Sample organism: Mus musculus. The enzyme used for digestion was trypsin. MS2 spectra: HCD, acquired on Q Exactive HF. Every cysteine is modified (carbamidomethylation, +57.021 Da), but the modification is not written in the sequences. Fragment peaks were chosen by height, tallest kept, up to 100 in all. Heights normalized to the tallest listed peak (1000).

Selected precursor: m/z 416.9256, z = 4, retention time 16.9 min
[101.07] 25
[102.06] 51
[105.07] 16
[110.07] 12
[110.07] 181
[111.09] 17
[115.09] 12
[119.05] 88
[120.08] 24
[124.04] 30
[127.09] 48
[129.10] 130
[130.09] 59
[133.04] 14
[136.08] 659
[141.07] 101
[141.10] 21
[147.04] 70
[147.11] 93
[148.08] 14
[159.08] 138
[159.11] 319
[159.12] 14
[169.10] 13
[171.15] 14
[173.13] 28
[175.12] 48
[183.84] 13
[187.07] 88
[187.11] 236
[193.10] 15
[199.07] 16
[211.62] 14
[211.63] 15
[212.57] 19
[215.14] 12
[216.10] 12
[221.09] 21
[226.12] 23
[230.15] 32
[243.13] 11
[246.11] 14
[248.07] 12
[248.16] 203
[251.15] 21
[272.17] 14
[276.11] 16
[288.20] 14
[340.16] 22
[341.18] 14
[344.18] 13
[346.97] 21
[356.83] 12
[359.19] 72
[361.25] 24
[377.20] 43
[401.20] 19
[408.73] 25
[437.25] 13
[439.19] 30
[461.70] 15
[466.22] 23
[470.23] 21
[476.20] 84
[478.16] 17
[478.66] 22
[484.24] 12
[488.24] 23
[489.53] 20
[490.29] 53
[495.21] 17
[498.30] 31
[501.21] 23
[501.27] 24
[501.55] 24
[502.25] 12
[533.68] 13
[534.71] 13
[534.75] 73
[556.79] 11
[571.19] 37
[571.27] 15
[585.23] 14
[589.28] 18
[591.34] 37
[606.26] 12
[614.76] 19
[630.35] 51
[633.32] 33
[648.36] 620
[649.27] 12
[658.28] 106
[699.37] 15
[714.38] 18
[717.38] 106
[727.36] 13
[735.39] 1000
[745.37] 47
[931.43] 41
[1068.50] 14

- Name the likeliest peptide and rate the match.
  YGESCHGCSEHITK (0.99)

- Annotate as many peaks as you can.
  102.06,E immonium
110.07,H immonium
129.10,y1-H2O
130.09,y1-NH3
133.04,C(cam) immonium
136.08,Y immonium
147.11,y1
193.10,a2
221.09,b2
230.15,y2-H2O
248.16,y2
356.83,y9^3
361.25,y3
439.19,y11^3
466.22,y8^2
498.30,y4
501.21,y13^3
501.55,y13^3 isotope
534.75,y9^2
614.76,y10^2
649.27,y11-H2O^2
658.28,y11^2
714.38,y6
931.43,y8
1068.50,y9
Probable co-eluting peptide: VSGTLETK [z=2] - b2 187.11, y3 377.20, y4 490.29, y5 591.34, y6 648.36, y7 735.39